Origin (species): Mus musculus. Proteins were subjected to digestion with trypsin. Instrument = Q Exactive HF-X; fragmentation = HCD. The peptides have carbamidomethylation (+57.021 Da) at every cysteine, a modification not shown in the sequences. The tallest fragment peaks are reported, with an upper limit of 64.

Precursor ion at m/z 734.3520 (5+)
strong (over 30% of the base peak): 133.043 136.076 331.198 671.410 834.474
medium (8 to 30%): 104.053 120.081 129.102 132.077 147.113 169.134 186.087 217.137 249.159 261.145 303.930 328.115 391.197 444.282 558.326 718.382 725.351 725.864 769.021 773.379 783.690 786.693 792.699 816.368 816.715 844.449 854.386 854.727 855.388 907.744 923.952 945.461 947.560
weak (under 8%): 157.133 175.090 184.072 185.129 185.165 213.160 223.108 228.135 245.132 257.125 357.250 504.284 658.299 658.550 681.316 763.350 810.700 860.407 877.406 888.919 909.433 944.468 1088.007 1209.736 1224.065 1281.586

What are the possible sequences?
IMQQMSDHRYDKLTVPDDMAANCIYLNIPSK (confidence 99%)

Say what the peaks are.
147.113: y1 | 331.198: y3 | 444.282: y4 | 558.326: y5 | 671.410: y6 | 834.474: y7 | 947.560: y8 | 245.132: b2 | 923.952: b15(2+) | 769.021: b19(3+) | 792.699: b20(3+) | 1224.065: b21(2+) | 854.386: b22(3+) | 907.744: b23(3+) | 129.102: y1-H2O | 217.137: a2 | 186.087: internal AN | 228.135: internal LN | 257.125: internal QQ | 328.115: internal PDD | 391.197: internal YLN | 504.284: internal IYLN | 104.053: immonium M | 133.043: immonium C(cam) | 136.076: immonium Y | 854.727: b22(3+) 13C

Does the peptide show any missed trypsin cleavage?
2 missed: after R9 and K12.

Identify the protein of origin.
N(G),N(G)-dimethylarginine dimethylaminohydrolase 1 (Ddah1, Q9CWS0), residues 200 to 230.

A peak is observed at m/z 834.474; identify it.
Peak m/z 834.474 -> y7: the last 7 residues (YLNIPSK), charge 1+.